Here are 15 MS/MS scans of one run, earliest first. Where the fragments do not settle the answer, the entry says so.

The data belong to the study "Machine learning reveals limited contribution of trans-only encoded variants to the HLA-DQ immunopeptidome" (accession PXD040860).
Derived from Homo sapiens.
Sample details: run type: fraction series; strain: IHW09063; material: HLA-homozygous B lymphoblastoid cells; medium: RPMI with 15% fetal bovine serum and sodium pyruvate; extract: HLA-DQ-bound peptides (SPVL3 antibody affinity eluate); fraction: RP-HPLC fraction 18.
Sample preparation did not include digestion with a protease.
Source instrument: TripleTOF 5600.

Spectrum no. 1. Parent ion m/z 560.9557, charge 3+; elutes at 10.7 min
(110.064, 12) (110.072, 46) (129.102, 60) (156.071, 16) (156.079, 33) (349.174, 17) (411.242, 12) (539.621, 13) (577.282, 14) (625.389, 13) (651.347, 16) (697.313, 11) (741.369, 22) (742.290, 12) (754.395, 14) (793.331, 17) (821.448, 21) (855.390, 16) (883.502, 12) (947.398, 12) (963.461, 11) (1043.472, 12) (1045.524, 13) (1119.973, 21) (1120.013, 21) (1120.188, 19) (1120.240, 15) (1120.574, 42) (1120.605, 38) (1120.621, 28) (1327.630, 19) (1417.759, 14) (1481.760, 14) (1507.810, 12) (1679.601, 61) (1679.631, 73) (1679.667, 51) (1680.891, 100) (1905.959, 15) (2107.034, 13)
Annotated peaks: 156.079 -> y1 +H; 411.242 -> y4 +GVV; 625.389 -> y6 +TI; 754.395 -> y7 +E; 1481.760 -> y14; 741.369 -> b7; 1327.630 -> b13; 1507.810 -> b15-H2O; 539.621 -> p-CH4SO^3; 110.072 -> immonium H
Proposed sequence: AKM(ox)LGHSADETIGVVH
Conf.: fairly high, 90%
Also possible: none
Explained intensity: 20% | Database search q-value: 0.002

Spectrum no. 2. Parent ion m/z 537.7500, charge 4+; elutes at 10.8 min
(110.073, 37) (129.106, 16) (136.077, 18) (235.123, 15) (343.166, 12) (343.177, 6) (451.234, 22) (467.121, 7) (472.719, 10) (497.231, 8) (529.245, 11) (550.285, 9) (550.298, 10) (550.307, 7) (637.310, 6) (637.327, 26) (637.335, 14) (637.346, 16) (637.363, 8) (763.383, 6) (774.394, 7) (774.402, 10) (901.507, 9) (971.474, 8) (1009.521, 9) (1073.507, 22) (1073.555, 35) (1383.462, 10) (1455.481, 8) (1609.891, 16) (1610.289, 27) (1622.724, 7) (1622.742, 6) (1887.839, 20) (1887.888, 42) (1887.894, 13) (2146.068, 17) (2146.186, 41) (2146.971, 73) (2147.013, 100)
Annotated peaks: 451.234 -> y3 +FER; 550.298 -> y4 +V; 637.327 -> y5 +S; 774.394 -> y6 +H; 1622.724 -> y15; 1887.839 -> y17 +HK; 472.719 -> y17^4; 971.474 -> b8; 110.073 -> immonium H; 136.077 -> immonium Y
Proposed sequence: YPHKYGPQGGCADHSVFER
Conf.: fairly high, 90%
Also possible: none
Explained intensity: 22% | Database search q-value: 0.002

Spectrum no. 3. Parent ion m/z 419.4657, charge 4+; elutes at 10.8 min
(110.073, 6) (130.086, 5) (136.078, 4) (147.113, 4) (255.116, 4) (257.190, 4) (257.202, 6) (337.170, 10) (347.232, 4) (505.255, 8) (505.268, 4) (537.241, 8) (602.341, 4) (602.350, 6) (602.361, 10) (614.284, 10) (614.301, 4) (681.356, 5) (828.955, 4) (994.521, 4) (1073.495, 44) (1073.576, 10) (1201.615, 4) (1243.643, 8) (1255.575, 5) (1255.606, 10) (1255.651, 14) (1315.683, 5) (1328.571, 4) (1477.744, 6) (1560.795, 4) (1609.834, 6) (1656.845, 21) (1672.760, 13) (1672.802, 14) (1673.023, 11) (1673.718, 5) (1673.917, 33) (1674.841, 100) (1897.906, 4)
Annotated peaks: 147.113 -> y1 +K; 347.232 -> y3 +SI; 602.350 -> y6 +PGT; 1073.495 -> b8; 537.241 -> b8^2; 614.284 -> b10^2 +PG; 130.086 -> y1-NH3; 255.116 -> b2-NH3; 1674.841 -> p; 110.073 -> immonium H
Proposed sequence: DRHM(ox)VRFDPGTSIK
Conf.: fairly high, 90%
Also possible: none
Explained intensity: 44% | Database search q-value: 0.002

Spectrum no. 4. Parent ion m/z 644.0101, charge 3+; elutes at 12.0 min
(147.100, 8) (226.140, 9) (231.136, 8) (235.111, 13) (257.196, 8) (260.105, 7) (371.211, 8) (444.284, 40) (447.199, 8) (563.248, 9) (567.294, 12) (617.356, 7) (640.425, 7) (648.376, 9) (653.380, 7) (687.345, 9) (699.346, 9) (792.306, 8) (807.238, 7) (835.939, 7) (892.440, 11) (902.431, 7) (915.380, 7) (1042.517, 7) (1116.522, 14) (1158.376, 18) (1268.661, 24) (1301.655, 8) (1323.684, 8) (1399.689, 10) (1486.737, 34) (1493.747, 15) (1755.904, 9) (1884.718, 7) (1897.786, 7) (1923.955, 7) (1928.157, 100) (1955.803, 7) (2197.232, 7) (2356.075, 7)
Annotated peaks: 444.284 -> y4; 1116.522 -> b11; 1486.737 -> b14 +VRD; 835.939 -> b16^2 +PS; 892.440 -> b17^2 +L; 371.211 -> int(DVR)
Proposed sequence: SPGPKQASFTDVRDPSLK
Conf.: low, 60%
Also possible: none

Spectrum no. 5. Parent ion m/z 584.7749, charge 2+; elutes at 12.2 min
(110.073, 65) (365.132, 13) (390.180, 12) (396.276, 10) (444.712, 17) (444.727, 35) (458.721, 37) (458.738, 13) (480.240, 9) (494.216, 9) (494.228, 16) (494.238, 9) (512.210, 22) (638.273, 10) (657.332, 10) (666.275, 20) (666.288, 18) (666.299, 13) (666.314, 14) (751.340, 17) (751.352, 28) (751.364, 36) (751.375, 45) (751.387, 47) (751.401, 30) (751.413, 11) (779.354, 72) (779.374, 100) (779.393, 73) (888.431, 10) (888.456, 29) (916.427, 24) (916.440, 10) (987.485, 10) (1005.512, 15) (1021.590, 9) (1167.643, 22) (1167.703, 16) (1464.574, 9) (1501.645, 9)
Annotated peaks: 390.180 -> y3 +HAY; 657.332 -> y6 +PGL; 512.210 -> b4; 666.288 -> b6 +PG; 779.374 -> b7 +L; 916.427 -> b8 +H; 458.721 -> b8^2; 987.485 -> b9 +A; 494.238 -> b9^2; 751.375 -> a7; 888.431 -> a8; 110.073 -> immonium H
Proposed sequence: (pyro)-QEDRPGLHAY
Conf.: fairly high, 90%
Also possible: none
Explained intensity: 37% | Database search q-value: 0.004

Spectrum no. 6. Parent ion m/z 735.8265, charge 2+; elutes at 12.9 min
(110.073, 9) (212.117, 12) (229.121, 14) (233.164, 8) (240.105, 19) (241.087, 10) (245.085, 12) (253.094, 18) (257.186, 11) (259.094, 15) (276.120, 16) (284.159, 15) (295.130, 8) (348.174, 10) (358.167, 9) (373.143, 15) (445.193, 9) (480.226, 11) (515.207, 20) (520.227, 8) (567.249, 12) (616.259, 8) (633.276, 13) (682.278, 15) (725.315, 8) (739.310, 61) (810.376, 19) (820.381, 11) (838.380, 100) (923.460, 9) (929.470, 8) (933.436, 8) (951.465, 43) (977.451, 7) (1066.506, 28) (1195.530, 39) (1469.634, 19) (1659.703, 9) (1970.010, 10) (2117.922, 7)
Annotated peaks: 276.120 -> y2 +QE; 633.276 -> y5 +LDE; 253.094 -> b2 +HD; 480.226 -> b4 +IN; 567.249 -> b5 +S; 682.278 -> b6 +D; 739.310 -> b7 +G; 838.380 -> b8 +V; 951.465 -> b9 +L; 1066.506 -> b10 +D; 1195.530 -> b11 +E; 259.094 -> y2-NH3; 616.259 -> y5-NH3; 348.174 -> b3-H2O; 820.381 -> b8-H2O; 933.436 -> b9-H2O; 810.376 -> a8; 923.460 -> a9; 229.121 -> int(DI); 358.167 -> int(LDE); 373.143 -> int(DEQ); 110.073 -> immonium H
Proposed sequence: HDINSDGVLDEQE
Conf.: high, 99%
Also possible: none
Explained intensity: 71% | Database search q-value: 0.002

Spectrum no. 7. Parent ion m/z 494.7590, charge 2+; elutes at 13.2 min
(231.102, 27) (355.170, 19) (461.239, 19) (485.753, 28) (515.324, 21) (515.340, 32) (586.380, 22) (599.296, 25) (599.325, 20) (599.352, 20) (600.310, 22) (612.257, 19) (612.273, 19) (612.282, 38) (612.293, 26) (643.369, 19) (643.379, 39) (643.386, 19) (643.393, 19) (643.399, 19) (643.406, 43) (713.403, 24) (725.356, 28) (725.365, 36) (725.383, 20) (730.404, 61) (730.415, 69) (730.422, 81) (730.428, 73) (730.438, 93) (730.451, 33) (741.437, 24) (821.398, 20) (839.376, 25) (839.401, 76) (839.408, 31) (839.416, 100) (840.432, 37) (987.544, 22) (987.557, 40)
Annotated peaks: 515.324 -> y4; 586.380 -> y5 +A; 643.386 -> y6 +G; 730.422 -> y7 +S; 713.403 -> y7-NH3; 612.273 -> b6-H2O; 725.356 -> b7-H2O; 839.401 -> b8-H2O; 231.102 -> a2; 485.753 -> p-H2O^2
Proposed sequence: EESGARINI
Conf.: fairly high, 95%
Also possible: none
Explained intensity: 24% | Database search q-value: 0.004

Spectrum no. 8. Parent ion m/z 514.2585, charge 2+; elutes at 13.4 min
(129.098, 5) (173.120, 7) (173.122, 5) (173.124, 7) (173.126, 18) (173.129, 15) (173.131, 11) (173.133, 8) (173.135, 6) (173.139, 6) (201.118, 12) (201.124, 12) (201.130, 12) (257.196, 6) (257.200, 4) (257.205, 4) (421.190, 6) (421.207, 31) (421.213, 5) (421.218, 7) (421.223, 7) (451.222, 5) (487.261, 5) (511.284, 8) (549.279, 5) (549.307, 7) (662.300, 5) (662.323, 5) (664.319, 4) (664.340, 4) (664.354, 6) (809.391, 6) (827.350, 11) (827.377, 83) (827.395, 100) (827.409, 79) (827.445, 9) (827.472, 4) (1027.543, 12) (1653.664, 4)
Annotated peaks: 421.207 -> y4; 549.307 -> y5 +K; 664.340 -> y6 +D; 827.395 -> y7 +Y; 201.124 -> b2 +TV; 809.391 -> y7-H2O; 173.129 -> a2
Proposed sequence: TVYDKPASF
Conf.: fairly high, 90%
Also possible: none
Explained intensity: 31% | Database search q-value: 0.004

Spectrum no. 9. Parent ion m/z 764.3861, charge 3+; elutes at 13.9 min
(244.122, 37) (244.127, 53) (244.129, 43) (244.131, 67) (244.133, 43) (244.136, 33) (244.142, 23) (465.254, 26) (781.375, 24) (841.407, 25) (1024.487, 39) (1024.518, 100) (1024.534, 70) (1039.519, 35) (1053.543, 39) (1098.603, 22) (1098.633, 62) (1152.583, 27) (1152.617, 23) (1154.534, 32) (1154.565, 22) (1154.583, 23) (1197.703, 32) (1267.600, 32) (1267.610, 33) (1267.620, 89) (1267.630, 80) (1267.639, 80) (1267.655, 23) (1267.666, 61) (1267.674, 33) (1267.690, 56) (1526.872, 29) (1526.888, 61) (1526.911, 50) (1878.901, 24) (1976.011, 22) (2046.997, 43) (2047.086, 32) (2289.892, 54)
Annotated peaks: 244.129 -> y2 +PQ; 1024.518 -> y11; 1053.543 -> b10; 1152.617 -> b11 +V; 1267.630 -> b12 +D
Proposed sequence: IPGDRESQAVVDPPQAASTGAPQ
Conf.: low, 60%
Also possible: none

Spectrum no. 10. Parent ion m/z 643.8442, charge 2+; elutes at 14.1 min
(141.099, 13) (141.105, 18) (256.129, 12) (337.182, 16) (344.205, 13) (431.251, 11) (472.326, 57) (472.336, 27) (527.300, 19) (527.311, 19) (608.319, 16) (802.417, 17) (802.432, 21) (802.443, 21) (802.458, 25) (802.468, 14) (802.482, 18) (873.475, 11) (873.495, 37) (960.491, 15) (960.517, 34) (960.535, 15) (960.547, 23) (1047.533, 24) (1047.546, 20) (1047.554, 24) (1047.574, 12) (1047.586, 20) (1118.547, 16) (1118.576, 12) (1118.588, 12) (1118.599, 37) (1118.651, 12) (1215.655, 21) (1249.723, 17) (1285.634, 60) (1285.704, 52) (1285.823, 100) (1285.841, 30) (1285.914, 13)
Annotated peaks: 472.326 -> y4; 802.443 -> y8; 873.475 -> y9 +A; 960.517 -> y10 +S; 1047.546 -> y11 +S; 1118.576 -> y12 +A; 1215.655 -> y13 +P; 608.319 -> y13^2; 141.105 -> a2; 256.129 -> int(PAS)
Proposed sequence: APASSAGASDARLL
Conf.: high, 99%
Also possible: none
Explained intensity: 23% | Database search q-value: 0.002

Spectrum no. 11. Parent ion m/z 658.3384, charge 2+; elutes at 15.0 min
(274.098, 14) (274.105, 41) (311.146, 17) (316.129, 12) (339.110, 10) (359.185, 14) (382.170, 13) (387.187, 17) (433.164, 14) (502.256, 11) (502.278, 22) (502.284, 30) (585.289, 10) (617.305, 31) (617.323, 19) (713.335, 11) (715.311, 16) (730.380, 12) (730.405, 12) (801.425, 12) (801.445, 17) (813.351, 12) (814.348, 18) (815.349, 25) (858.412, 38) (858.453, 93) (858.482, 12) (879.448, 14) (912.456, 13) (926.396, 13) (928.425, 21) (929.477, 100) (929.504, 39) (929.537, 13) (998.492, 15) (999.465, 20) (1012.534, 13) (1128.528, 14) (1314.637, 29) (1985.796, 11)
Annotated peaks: 502.278 -> y4; 617.305 -> y5 +D; 730.380 -> y6 +L; 801.425 -> y7 +A; 858.453 -> y8 +G; 929.477 -> y9 +A; 274.105 -> b3 +TDG; 387.187 -> b4 +L; 585.289 -> b12^2; 912.456 -> y9-NH3
Proposed sequence: TDGLAGALDARQQ
Conf.: high, 99%
Also possible: none
Explained intensity: 41% | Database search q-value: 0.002

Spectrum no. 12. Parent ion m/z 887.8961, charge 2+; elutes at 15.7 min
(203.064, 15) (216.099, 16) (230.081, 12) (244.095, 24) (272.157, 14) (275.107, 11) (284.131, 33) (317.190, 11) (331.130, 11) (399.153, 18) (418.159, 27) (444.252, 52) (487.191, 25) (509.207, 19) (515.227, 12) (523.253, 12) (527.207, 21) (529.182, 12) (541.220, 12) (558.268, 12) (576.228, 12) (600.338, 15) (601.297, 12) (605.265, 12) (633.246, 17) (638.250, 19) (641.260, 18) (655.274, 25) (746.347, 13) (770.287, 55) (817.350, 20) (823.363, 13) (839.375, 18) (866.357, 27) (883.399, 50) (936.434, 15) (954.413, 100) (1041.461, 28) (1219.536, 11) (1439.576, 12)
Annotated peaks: 317.190 -> y3 +QLG; 284.131 -> b3 +DPA; 399.153 -> b4 +D; 527.207 -> b5 +Q; 641.260 -> b6 +N; 770.287 -> b7 +E; 883.399 -> b8 +L; 954.413 -> b9 +A; 1041.461 -> b10 +S; 509.207 -> b5-H2O; 866.357 -> b8-NH3; 936.434 -> b9-H2O; 216.099 -> int(TN); 230.081 -> int(ND); 244.095 -> int(DQ); 331.130 -> int(TND); 418.159 -> int(STND); 487.191 -> int(DQNE); 655.274 -> int(PADQNE)
Proposed sequence: DPADQNELASTNDSQLG
Conf.: high, 99%
Also possible: none
Explained intensity: 62% | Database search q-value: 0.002

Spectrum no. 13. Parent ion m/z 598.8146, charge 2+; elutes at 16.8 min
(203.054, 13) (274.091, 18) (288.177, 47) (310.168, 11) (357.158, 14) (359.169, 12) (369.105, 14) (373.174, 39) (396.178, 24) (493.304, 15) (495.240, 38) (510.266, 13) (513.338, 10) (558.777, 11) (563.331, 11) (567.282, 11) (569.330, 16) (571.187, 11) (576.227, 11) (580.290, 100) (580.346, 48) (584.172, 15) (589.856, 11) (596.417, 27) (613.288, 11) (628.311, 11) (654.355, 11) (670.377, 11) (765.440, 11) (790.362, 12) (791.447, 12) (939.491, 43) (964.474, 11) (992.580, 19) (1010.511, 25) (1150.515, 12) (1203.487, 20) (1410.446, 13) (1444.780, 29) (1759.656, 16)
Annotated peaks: 373.174 -> y4; 628.311 -> y7 +PSA; 569.330 -> b5; 939.491 -> b9; 1010.511 -> b10 +A
Proposed sequence: VILNEPSADAPA
Conf.: fairly high, 90%
Also possible: none
Explained intensity: 17% | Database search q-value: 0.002

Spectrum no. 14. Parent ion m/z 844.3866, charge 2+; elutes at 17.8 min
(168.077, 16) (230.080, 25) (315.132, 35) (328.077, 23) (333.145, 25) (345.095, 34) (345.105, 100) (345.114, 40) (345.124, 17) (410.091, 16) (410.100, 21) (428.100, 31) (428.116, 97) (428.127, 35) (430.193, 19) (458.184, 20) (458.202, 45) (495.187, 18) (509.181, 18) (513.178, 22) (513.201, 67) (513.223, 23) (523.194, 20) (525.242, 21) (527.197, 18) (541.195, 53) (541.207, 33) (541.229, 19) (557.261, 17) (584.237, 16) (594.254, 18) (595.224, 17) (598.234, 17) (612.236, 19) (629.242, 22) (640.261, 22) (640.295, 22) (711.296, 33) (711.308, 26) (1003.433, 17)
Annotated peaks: 333.145 -> y3 +QGE; 1003.433 -> y10; 230.080 -> b2 +DN; 345.105 -> b3 +D; 458.184 -> b4 +I; 557.261 -> b5 +V; 315.132 -> y3-H2O; 328.077 -> b3-NH3; 430.193 -> a4
Proposed sequence: DNDIVQGAEDQGIQGE
Conf.: fairly high, 90%
Also possible: none
Explained intensity: 24% | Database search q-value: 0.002

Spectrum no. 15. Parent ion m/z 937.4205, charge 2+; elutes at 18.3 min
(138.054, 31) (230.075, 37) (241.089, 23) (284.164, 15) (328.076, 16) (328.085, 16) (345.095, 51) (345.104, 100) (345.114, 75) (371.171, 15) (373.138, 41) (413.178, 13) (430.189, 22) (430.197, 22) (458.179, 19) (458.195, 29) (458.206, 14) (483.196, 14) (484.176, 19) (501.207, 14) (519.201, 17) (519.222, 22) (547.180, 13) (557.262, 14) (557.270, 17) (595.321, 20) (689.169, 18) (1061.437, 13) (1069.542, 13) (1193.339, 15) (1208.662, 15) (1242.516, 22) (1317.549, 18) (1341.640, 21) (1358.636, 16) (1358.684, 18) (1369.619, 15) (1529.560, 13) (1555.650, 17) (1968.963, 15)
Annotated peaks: 519.201 -> y5; 1061.437 -> y10; 1317.549 -> y13 +QGA; 230.075 -> b2 +DN; 345.104 -> b3 +D; 458.195 -> b4 +I; 557.262 -> b5 +V; 1242.516 -> b12; 373.138 -> y4-H2O; 328.076 -> b3-NH3; 430.189 -> a4
Proposed sequence: DNDIVQGAEDQGIQGEEG
Conf.: fairly high, 90%
Also possible: none
Explained intensity: 36% | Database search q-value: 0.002